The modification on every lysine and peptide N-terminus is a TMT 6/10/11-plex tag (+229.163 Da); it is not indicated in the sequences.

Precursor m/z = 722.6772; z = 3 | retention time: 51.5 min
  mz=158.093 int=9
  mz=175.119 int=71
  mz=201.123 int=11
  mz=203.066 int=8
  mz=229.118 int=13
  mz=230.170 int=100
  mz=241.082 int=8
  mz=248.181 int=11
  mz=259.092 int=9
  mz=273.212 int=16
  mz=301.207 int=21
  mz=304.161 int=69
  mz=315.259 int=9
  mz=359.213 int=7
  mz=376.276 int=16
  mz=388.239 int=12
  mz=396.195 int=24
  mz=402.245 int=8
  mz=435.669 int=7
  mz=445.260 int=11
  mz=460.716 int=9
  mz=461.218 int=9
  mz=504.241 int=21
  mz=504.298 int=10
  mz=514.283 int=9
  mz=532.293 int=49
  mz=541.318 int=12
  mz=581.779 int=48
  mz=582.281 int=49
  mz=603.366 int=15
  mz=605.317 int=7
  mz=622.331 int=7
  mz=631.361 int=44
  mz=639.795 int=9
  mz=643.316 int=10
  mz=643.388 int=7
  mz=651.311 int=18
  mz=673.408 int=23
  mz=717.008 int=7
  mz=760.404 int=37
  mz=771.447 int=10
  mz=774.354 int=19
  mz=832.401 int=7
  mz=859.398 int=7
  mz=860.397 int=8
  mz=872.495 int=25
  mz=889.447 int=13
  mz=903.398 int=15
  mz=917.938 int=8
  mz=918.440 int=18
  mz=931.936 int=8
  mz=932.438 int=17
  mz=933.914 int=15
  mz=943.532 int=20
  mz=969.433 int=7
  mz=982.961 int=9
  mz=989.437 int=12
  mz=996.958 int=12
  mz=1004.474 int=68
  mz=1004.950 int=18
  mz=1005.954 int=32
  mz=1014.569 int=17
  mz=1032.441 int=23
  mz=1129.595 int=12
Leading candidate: ASGSVEEDIEEMRAEER
ID confidence: 99%
Elemental formula: C84[13C]4H145N24[15N]O36S
Monoisotopic mass: 2165.0109 Da
Matched intensity: 69%
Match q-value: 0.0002
Protein match: Glucose transporter type 1 (Glut1, Q8IRI6)
Protein's organism: Drosophila melanogaster
Precursor neutral mass: 2165.010 Da
Assignments: y1 +R (175.12), y2 +E (304.16), y4 +AE (504.24), y6++ +MR (396.20), y7++ +E (460.72), y9++ +IE (581.78), b1 +A (301.21), b2 +S (388.24), b3 +G (445.26), b4 +S (532.29), b5 +V (631.36), b6 +E (760.40), b7 +E (889.45), b8 +D (1004.47), b15++ (931.94), y1-NH3 (158.09), y5-NH3 (643.32), y6-NH3 (774.35), y7-NH3 (903.40), y8-NH3 (1032.44), b4-H2O (514.28), a1 (273.21), a4 (504.30), a5 (603.37), parent-NH3+++ (717.01), int. VE-CO (201.12), int. VE (229.12), int. EE-H2O (241.08), int. EE (259.09), cleaved tag (230.17), y7++ iso1 (461.22), y9++ iso1 (582.28), b15++ iso1 (932.44)

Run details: Organism of origin: Drosophila melanogaster. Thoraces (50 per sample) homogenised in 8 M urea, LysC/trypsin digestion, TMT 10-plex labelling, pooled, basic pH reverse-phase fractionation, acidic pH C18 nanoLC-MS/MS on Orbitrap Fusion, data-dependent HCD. Recorded for this sample: run type: fraction series; strain: w1118; material: thorax (skeletal muscle), male; mixed conditions: age 1 week and 8 weeks; fraction: 14. The peptides come from proteins digested with trypsin. Which instrument and fragmentation? Orbitrap Fusion and HCD.